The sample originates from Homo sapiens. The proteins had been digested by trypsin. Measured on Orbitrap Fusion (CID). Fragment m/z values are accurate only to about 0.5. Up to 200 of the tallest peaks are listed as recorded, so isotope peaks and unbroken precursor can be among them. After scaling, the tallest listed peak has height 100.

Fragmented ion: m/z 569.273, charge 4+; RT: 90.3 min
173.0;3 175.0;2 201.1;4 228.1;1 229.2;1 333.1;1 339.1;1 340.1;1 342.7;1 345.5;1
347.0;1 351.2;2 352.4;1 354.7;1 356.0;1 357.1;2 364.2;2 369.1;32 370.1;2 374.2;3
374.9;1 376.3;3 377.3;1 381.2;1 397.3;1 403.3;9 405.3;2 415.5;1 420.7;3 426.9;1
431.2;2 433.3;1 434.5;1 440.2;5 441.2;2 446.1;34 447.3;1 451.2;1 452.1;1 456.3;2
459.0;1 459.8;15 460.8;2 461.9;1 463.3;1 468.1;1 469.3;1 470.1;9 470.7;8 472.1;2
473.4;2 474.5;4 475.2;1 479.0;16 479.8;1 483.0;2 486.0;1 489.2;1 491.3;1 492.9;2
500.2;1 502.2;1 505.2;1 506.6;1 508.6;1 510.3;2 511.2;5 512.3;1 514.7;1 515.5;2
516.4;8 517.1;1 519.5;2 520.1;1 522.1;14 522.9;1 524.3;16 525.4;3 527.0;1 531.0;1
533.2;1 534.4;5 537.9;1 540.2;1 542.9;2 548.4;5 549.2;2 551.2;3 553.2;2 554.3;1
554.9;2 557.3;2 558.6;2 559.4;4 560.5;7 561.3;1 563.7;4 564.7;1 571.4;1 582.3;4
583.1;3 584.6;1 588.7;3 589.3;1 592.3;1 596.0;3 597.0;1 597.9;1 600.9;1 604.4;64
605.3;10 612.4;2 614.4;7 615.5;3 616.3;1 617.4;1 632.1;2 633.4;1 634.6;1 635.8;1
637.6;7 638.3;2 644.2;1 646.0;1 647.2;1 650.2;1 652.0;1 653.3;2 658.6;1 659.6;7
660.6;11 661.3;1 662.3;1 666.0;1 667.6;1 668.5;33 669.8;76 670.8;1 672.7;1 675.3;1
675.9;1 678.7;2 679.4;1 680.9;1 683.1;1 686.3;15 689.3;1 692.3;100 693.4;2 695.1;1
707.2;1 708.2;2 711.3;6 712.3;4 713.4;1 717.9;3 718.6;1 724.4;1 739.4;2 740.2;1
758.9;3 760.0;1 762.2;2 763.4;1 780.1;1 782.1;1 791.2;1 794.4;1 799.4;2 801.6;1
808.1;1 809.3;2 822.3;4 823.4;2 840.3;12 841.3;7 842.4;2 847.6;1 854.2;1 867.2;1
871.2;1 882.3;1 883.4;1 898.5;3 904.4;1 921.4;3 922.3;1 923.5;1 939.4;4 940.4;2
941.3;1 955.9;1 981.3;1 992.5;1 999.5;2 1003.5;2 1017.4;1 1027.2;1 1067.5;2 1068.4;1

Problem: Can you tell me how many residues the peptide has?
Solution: 17 residues.

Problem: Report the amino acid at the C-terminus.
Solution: K, lysine.

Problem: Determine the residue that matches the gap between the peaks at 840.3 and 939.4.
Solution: A difference of 99.1 is observed; it matches valine (V), residue mass 99.1.

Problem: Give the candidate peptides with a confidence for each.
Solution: TVYFAEEVQC(+57.02)EGNSFHK(+229.16)
P(correct): 99%

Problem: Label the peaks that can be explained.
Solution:
y(15)³⁺ 692.3
b(11)-H2O²⁺ 669.8
y(8)²⁺ 604.4
y(9)³⁺ 446.1
y(9)²⁺ 668.5
y(7)²⁺ 524.3
y(10)³⁺ 479.0
y(15)-H2O³⁺ or y(15)-NH3³⁺ 686.3
y(6)²⁺ 459.8
y(11)³⁺ 522.1
b(7) 840.3
y(3) 660.6
b(8)²⁺ 470.1
y(8)³⁺ 403.3
b(7) isotope 841.3
b(6) 711.3
b(4) 511.2
b(8) 939.4
b(2) 201.1
b(5) 582.3
a(2) 173.0
y(1) 376.3
y(10)²⁺ 717.9
b(8) isotope 940.4
b(9) 1067.5
b(9) isotope 1068.4
y(1) isotope 377.3
b(4) isotope 512.3

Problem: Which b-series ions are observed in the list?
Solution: b2, b4, b5, b6, b7, b8 and b9.

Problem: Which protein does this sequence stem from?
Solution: Cysteine and glycine-rich protein 1 (CSRP1, P21291), residues 16 to 32.